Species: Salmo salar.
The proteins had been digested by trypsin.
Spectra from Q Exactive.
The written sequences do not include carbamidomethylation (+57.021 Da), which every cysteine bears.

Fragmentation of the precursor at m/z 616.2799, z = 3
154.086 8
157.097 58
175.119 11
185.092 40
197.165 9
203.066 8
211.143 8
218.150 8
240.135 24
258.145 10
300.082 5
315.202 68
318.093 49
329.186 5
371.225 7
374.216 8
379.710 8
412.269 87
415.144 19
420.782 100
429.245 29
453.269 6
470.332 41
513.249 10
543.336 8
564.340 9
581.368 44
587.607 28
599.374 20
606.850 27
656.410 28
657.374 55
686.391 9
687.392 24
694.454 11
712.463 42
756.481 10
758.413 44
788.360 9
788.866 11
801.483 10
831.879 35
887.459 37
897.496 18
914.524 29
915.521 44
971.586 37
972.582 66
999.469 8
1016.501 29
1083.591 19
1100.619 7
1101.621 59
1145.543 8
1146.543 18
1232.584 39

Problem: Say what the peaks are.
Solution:
mz,ion
157.10,a2
185.09,b2
258.15,y2-H2O
300.08,int(SDD-H2O)
318.09,int(SDD)
329.19,y5++
379.71,y6++
415.14,int(PSDD)
657.37,y5
758.41,y6
788.36,y13++
788.87,y13++ iso1
831.88,y14++
887.46,y7
999.47,y8-NH3
1016.50,y8
1145.54,y9
1232.58,y10

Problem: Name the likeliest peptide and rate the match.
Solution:
- SPSDDLSEEETPRQEK (99%)

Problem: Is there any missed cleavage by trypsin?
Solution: Missed after R13; count 1.

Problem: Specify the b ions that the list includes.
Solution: b2.